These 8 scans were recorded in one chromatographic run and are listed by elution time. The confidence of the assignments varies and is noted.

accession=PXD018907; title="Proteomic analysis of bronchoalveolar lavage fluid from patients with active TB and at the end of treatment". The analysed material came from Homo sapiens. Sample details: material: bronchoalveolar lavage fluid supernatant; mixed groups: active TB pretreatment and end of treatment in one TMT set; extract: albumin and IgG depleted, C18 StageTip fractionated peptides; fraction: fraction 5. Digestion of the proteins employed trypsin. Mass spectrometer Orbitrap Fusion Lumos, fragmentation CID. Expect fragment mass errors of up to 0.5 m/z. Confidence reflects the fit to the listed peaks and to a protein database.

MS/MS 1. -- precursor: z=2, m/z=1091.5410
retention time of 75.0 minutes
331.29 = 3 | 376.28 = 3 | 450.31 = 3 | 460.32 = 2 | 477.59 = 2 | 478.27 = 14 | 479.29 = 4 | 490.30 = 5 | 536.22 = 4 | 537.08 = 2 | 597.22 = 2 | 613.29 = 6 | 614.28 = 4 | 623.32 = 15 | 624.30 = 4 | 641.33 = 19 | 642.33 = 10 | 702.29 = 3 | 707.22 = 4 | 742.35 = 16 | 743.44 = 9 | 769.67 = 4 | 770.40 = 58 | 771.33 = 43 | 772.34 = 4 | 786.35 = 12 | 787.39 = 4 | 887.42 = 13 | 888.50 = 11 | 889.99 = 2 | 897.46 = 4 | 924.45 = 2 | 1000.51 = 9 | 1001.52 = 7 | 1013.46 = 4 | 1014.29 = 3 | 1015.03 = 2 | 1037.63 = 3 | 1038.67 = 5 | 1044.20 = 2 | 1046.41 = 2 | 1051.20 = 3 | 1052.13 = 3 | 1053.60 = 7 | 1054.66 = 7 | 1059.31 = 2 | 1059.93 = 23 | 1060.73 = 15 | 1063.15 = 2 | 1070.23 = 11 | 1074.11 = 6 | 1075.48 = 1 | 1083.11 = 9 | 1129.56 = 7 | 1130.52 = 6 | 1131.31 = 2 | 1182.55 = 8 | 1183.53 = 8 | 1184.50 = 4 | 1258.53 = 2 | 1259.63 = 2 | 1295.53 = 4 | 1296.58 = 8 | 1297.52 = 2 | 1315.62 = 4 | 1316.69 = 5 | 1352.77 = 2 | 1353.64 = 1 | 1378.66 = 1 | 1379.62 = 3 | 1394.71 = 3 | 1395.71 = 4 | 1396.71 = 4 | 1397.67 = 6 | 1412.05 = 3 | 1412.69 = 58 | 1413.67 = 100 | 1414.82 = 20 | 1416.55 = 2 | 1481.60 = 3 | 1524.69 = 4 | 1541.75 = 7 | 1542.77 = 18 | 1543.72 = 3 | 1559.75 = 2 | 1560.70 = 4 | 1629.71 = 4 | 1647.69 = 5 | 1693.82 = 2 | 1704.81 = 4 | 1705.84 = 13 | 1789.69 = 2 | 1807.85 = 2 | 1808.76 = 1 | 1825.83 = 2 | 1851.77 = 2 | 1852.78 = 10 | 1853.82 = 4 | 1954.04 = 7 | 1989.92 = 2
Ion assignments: 376.28 = y1; 536.22 = y2; 786.35 = y4; 887.42 = y5; 1000.51 = y6; 1129.56 = y7; 1315.62 = y9; 1412.69 = y10; 1704.81 = y12; 331.29 = b1; 478.27 = b2; 641.33 = b3; 770.40 = b4; 924.45 = b6; 1053.60 = b7; 1182.55 = b8; 1295.53 = b9; 1396.71 = b10; 1559.75 = b11; 1394.71 = y10-H2O; 1395.71 = y10-NH3; 1524.69 = y11-NH3; 460.32 = b2-H2O; 1378.66 = b10-H2O; 450.31 = a2; 613.29 = a3; 742.35 = a4; 623.32 = y3 or b3-H2O; 479.29 = b2 iso1; 537.08 = y2 iso1; 642.33 = b3 iso1; 787.39 = y4 iso1; 1001.52 = y6 iso1; 1130.52 = y7 iso1
Peptide call: [+229.1629]-TFYEPGEEITYSC[+57.0215]K[+229.1629]
Chance of being right: 0.99
Molecular formula: C93[13C]8H150N18[15N]2O31S
Calculated monoisotopic mass: 2181.0706 Da
Taxon: Homo sapiens

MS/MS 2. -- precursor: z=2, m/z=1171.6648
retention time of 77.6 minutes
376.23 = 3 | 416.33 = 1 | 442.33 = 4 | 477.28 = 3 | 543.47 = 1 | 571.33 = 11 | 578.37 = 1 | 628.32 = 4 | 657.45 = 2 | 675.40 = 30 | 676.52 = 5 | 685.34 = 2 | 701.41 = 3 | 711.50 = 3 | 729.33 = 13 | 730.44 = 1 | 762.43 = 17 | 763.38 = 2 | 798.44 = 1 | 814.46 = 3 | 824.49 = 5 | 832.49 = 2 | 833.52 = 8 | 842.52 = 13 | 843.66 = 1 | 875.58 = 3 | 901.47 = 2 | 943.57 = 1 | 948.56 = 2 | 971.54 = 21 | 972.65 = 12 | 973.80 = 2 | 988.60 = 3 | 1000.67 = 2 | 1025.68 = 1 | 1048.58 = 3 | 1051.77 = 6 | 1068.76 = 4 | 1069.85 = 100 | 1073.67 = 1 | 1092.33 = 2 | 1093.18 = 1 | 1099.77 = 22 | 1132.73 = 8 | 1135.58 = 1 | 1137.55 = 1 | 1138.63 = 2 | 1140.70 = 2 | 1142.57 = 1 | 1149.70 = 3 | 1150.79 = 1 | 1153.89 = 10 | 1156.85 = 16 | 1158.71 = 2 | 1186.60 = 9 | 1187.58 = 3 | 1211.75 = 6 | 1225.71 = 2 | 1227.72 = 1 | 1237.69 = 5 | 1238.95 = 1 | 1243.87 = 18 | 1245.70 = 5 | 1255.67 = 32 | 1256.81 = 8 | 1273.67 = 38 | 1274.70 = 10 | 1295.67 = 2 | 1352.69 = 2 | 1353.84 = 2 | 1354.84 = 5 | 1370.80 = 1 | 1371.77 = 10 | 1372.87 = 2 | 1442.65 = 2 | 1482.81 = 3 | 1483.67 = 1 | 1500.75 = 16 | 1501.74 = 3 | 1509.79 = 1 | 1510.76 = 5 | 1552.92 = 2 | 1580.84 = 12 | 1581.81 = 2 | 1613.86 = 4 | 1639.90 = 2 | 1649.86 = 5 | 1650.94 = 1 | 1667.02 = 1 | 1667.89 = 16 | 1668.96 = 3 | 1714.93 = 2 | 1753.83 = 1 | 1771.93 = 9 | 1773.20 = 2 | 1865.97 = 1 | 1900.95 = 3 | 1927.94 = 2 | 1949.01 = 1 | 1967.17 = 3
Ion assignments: 376.23 = y1; 477.28 = y2; 578.37 = y3; 675.40 = y4; 762.43 = y5; 875.58 = y6; 1069.85 = y8; 1156.85 = y9; 1243.87 = y10; 1371.77 = y11; 1500.75 = y12; 1613.86 = y13; 1714.93 = y14; 1771.93 = y15; 1900.95 = y16; 442.33 = b2; 571.33 = b3; 628.32 = b4; 729.33 = b5; 842.52 = b6; 971.54 = b7; 1099.77 = b8; 1186.60 = b9; 1273.67 = b10; 1580.84 = b13; 1667.89 = b14; 1865.97 = b16; 1967.17 = b17; 1354.84 = y11-NH3; 1482.81 = y12-H2O; 711.50 = b5-H2O; 824.49 = b6-H2O; 1255.67 = b10-H2O; 1352.69 = b11-H2O; 1649.86 = b14-H2O; 701.41 = a5; 814.46 = a6; 1245.70 = a10; 676.52 = y4 iso1; 730.44 = b5 iso1; 763.38 = y5 iso1; 843.66 = b6 iso1; 1187.58 = b9 iso1; 1256.81 = b10-H2O iso1; 1274.70 = b10 iso1; 1372.87 = y11 iso1; 1483.67 = y12-H2O iso1; 1501.74 = y12 iso1; 1581.81 = b13 iso1; 1668.96 = b14 iso1
Peptide call: [+229.1629]-VLEGTIEQSSPPLSPTTK[+229.1629]
Chance of being right: 0.99
Molecular formula: C98[13C]8H178N22[15N]2O34
Calculated monoisotopic mass: 2341.3146 Da
Taxon: Homo sapiens

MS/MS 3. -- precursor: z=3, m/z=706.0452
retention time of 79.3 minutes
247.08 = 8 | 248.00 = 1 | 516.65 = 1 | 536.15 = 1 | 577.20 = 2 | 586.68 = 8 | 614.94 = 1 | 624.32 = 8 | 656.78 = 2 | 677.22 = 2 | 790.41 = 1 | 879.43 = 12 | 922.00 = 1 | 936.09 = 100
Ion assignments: 247.08 = y2; 879.43 = b15 2+; 586.68 = b15 3+; 624.32 = b16 3+
Peptide call: [+229.1629]-DHSHGPPLPQGPPPLLPM
Chance of being right: 0.60

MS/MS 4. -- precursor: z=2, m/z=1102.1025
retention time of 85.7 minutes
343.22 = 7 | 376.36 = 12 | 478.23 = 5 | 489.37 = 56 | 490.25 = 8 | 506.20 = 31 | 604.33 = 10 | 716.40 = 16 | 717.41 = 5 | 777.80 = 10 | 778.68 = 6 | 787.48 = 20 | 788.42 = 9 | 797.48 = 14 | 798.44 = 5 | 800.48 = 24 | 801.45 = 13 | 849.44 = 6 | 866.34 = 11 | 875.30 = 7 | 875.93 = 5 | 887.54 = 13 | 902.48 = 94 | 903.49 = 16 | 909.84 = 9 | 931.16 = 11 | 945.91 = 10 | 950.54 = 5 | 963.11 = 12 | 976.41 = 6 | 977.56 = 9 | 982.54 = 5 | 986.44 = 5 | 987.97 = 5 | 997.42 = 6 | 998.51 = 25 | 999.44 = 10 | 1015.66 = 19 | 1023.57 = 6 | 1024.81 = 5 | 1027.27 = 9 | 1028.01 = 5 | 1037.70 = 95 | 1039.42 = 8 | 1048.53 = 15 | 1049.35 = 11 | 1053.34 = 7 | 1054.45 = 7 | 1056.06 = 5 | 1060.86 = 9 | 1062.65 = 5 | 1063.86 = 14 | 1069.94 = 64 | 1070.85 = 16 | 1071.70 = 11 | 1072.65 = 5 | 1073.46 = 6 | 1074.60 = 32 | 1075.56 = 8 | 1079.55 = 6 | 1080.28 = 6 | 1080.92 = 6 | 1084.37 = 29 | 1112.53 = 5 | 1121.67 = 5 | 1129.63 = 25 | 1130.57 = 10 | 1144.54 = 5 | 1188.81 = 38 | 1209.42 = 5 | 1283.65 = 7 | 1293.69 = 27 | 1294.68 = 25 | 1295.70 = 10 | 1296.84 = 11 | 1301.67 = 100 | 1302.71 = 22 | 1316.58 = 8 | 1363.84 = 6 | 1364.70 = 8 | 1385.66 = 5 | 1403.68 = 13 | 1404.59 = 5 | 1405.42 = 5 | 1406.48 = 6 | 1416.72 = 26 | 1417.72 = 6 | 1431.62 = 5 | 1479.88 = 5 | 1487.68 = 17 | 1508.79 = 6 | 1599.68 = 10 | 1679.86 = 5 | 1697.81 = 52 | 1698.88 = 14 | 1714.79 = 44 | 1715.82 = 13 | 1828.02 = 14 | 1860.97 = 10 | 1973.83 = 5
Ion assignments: 376.36 = y1; 489.37 = y2; 604.33 = y3; 800.48 = y5; 887.54 = y6; 1015.66 = y7; 1129.63 = y8; 1301.67 = y10; 1416.72 = y11; 1487.68 = y12; 1697.81 = y14; 849.44 = y14 2+; 1860.97 = y15; 931.16 = y15 2+; 343.22 = b1; 506.20 = b2; 716.40 = b4; 787.48 = b5; 902.48 = b6; 1074.60 = b8; 1316.58 = b10; 1403.68 = b11; 1599.68 = b13; 1714.79 = b14; 1828.02 = b15; 998.51 = y7-NH3; 1112.53 = y8-NH3; 1283.65 = y10-H2O; 1679.86 = y14-H2O; 1385.66 = b11-H2O; 478.23 = a2; 490.25 = y2 iso1; 717.41 = b4 iso1; 788.42 = b5 iso1; 801.45 = y5 iso1; 903.49 = b6 iso1; 999.44 = y7-NH3 iso1; 1075.56 = b8 iso1; 1130.57 = y8 iso1; 1302.71 = y10 iso1; 1404.59 = b11 iso1; 1417.72 = y11 iso1; 1698.88 = y14 iso1; 1715.82 = b14 iso1
Peptide call: [+229.1629]-LYPIAN[+0.9840]GN[+0.9840]NQSPVDIK[+229.1629]
Chance of being right: 0.75
Other possibilities: [+229.1629]-LYPIAN[+0.9840]GNN[+0.9840]QSPVDIK[+229.1629] - 0.25
Taxon: Homo sapiens

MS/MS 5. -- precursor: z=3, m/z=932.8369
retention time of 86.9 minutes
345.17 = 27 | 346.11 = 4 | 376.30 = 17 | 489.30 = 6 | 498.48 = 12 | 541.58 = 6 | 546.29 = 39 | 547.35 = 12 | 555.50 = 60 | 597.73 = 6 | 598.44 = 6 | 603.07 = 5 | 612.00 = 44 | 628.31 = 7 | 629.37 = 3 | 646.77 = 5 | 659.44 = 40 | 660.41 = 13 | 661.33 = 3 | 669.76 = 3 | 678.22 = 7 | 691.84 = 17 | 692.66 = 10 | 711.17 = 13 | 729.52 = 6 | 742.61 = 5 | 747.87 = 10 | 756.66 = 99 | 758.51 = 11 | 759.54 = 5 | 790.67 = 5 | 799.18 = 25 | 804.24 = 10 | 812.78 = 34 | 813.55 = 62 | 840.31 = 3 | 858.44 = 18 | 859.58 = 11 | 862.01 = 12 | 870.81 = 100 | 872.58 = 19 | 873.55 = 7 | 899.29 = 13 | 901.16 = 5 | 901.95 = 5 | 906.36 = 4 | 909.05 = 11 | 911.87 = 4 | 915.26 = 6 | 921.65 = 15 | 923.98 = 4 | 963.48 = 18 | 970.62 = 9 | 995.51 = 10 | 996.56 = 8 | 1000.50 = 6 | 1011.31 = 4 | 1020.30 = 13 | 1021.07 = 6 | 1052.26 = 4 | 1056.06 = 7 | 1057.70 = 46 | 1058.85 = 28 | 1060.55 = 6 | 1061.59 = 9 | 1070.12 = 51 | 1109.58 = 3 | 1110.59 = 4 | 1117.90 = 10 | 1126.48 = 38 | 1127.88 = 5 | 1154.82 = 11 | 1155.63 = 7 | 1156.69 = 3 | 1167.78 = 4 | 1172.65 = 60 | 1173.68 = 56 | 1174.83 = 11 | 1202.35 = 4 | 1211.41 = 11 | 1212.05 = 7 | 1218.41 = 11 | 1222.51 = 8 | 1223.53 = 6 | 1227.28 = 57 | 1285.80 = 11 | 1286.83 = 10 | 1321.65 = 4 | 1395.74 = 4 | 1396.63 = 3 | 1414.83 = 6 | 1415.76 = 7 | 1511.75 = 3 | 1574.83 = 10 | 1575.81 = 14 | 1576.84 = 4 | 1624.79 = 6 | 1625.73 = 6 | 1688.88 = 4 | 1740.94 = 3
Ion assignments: 376.30 = y1; 489.30 = y2; 546.29 = y3; 659.44 = y4; 758.51 = y5; 872.58 = y6; 1000.50 = y7; 1057.70 = y8; 1172.65 = y9; 1285.80 = y10; 1414.83 = y11; 1574.83 = y12; 799.18 = y19 3+; 345.17 = b1; 628.31 = b4; 729.52 = b5; 858.44 = b6; 995.51 = b7; 498.48 = b7 2+; 1109.58 = b8; 555.50 = b8 2+; 1222.51 = b9; 612.00 = b9 2+; 691.84 = b10 2+; 1511.75 = b11; 756.66 = b11 2+; 1624.79 = b12; 812.78 = b12 2+; 870.81 = b13 2+; 899.29 = b14 2+; 1020.30 = b16 2+; 1126.48 = b18 2+; 1154.82 = b19 2+; 1211.41 = b20 2+; 1060.55 = b17-H2O 2+; 547.35 = y3 iso1; 629.37 = b4 iso1; 660.41 = y4 iso1; 759.54 = y5 iso1; 859.58 = b6 iso1; 873.55 = y6 iso1; 996.56 = b7 iso1; 1058.85 = y8 iso1; 1223.53 = b9 iso1; 1286.83 = y10 iso1; 1625.73 = b12 iso1
Peptide call: [+229.1629]-N[+0.9840]GLLTEHNIC[+57.0215]EIN[+0.9840]GQNVIGLK[+229.1629]
Chance of being right: 0.95
Molecular formula: C115[13C]8H204N30[15N]2O39S
Calculated monoisotopic mass: 2795.4893 Da
Taxon: Homo sapiens

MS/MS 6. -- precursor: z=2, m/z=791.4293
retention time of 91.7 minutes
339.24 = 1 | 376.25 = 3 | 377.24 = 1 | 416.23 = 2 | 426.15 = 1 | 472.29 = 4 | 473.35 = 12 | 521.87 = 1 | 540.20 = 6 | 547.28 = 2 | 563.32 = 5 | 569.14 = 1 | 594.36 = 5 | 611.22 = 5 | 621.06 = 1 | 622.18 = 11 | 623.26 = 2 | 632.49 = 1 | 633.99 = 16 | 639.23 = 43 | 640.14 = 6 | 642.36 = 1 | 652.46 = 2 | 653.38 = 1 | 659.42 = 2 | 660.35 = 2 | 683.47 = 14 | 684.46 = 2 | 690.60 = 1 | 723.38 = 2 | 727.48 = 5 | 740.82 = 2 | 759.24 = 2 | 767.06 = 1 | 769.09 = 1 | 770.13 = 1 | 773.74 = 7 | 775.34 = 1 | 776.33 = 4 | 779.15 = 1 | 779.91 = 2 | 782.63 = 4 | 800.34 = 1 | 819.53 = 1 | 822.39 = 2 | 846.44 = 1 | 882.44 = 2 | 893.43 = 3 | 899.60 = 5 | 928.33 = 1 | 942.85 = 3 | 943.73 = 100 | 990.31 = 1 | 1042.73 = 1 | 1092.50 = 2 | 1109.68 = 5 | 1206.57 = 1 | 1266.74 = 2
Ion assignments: 376.25 = y1; 473.35 = y2; 683.47 = y4; 943.73 = y6; 472.29 = y6 2+; 652.46 = y9 2+; 540.20 = b4; 639.23 = b5; 1109.68 = b9; 1206.57 = b10; 622.18 = b5-NH3; 1092.50 = b9-NH3; 611.22 = a5; 782.63 = parent-H2O 2+; 623.26 = b5-NH3 iso1; 640.14 = b5 iso1; 684.46 = y4 iso1
Peptide call: DYFNVPYPLPK[+229.1629]
Chance of being right: 0.99
Molecular formula: C75[13C]4H113N14[15N]O19
Calculated monoisotopic mass: 1580.8442 Da

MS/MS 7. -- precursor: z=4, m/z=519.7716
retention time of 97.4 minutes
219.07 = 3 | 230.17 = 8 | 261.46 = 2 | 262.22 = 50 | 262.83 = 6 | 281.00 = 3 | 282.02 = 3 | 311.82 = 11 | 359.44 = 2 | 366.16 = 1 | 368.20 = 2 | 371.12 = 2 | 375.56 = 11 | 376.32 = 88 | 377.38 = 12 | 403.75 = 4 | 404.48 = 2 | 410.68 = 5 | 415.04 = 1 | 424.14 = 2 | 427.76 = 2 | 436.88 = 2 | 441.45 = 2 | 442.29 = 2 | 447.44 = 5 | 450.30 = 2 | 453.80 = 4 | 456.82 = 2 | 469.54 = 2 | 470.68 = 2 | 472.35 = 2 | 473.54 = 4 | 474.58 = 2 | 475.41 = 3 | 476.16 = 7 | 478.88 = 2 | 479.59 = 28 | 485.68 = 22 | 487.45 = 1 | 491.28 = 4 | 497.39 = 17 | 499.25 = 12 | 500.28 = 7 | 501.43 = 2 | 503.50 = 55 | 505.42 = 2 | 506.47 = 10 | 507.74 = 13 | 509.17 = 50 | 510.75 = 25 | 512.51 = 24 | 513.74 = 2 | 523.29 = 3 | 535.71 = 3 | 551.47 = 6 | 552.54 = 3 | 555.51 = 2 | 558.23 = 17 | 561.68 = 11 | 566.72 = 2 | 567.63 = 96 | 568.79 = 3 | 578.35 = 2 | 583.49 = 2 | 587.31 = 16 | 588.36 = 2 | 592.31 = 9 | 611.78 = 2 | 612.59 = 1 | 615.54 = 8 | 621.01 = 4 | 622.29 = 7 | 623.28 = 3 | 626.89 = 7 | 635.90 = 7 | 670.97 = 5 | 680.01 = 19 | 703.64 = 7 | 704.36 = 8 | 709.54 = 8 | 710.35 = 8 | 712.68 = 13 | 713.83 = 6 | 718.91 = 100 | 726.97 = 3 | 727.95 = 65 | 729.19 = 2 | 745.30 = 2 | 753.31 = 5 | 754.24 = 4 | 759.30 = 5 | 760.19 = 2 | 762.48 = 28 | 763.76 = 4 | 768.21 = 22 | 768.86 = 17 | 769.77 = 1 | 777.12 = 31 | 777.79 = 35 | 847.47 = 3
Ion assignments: none made
Peptide call: unassigned

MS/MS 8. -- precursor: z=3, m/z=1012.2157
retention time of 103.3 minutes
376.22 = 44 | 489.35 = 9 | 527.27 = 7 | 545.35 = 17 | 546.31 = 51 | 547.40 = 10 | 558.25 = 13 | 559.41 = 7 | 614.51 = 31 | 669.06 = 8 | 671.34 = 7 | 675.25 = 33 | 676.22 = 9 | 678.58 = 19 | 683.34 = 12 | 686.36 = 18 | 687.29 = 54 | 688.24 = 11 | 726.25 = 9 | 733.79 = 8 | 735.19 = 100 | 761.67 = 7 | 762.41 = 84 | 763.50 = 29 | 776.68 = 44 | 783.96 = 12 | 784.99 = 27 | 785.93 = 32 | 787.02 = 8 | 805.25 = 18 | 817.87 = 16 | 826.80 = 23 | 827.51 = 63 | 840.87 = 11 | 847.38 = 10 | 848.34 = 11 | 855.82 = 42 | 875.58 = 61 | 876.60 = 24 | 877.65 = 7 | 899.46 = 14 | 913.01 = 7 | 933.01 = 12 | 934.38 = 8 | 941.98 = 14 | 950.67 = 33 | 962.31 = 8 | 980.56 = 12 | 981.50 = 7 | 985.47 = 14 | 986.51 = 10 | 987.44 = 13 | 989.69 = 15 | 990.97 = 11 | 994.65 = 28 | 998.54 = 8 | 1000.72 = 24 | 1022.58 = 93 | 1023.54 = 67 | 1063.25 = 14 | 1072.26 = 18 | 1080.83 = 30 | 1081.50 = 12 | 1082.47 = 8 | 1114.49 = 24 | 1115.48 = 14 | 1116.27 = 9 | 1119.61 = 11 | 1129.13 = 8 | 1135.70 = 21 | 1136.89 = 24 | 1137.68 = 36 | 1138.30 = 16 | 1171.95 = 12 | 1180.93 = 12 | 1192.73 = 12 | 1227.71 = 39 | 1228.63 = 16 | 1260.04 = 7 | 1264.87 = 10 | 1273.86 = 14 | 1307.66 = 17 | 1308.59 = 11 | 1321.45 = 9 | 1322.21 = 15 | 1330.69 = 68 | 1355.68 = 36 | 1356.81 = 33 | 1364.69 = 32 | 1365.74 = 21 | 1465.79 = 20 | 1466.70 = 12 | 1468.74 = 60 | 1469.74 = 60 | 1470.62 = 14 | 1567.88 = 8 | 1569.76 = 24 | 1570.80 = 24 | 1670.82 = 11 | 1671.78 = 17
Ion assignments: 376.22 = y1; 489.35 = y2; 546.31 = y3; 675.25 = y4; 762.41 = y5; 875.58 = y6; 1022.58 = y7; 1135.70 = y8; 1192.73 = y9; 1307.66 = y10; 1364.69 = y11; 1465.79 = y12; 733.79 = y12 2+; 783.96 = y13 2+; 687.29 = b4; 899.46 = b6; 1114.49 = b8; 1227.71 = b9; 1355.68 = b10; 1468.74 = b11; 1569.76 = b12; 1670.82 = b13; 950.67 = b16 2+; 1080.83 = b18 2+; 1273.86 = b22 2+; 913.01 = b15-H2O 2+; 547.40 = y3 iso1; 676.22 = y4 iso1; 688.24 = b4 iso1; 763.50 = y5 iso1; 876.60 = y6 iso1; 1023.54 = y7 iso1; 1115.48 = b8 iso1; 1228.63 = b9 iso1; 1308.59 = y10 iso1; 1356.81 = b10 iso1; 1365.74 = y11 iso1; 1466.70 = y12 iso1; 1469.74 = b11 iso1; 1570.80 = b12 iso1
Peptide call: [+229.1629]-TLN[+0.9840]QPDSQLQLTTGN[+0.9840]GLFLSEGLK[+229.1629]
Chance of being right: 0.75
Other possibilities: [+229.1629]-TLNQ[+0.9840]PDSQLQLTTGN[+0.9840]GLFLSEGLK[+229.1629] - 0.15; [+229.1629]-TLNQPDSQ[+0.9840]LQLTTGN[+0.9840]GLFLSEGLK[+229.1629] - 0.05
Taxon: Homo sapiens